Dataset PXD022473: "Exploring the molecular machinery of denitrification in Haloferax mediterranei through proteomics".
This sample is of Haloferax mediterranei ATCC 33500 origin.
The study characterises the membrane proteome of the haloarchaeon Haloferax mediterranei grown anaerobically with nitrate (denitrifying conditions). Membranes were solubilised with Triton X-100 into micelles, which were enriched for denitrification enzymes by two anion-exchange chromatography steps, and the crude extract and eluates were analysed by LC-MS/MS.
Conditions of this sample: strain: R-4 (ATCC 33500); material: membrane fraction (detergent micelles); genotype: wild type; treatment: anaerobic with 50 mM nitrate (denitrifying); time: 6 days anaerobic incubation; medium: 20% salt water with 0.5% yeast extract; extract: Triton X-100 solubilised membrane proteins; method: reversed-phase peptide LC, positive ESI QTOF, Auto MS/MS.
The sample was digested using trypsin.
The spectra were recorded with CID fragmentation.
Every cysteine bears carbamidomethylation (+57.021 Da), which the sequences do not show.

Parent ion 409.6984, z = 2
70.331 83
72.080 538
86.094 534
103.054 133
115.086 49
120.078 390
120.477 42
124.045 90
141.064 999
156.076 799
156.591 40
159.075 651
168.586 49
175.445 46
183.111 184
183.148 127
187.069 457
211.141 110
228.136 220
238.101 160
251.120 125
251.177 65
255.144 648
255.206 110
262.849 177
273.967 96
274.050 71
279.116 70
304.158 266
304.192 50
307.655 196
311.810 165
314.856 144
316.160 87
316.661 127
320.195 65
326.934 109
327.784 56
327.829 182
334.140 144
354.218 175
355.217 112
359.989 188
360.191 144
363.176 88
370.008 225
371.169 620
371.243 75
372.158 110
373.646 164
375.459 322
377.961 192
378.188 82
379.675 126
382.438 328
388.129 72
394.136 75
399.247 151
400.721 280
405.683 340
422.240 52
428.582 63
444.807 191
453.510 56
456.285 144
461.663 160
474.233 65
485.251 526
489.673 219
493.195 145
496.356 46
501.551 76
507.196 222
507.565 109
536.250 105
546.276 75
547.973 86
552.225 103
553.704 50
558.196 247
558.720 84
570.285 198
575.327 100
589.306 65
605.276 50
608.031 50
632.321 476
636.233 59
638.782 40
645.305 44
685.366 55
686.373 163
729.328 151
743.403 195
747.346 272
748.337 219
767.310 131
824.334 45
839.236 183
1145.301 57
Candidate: ADFMVVH
Match probability: 99%
Modified residues: none
Calculated mass: 817.3793 Da
Explained intensity: 28%
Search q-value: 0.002
Taxon: Haloferax mediterranei
Specificity: one end was not made by the enzyme
What each peak is: y1 156.076, y2 255.144, y3 354.218, y4 485.251, y5 632.321, y5^2 316.661, y6 747.346, b2 187.069, b3 334.140, y6-18 729.328, b6-18 645.305, a2 159.075, V immonium 72.080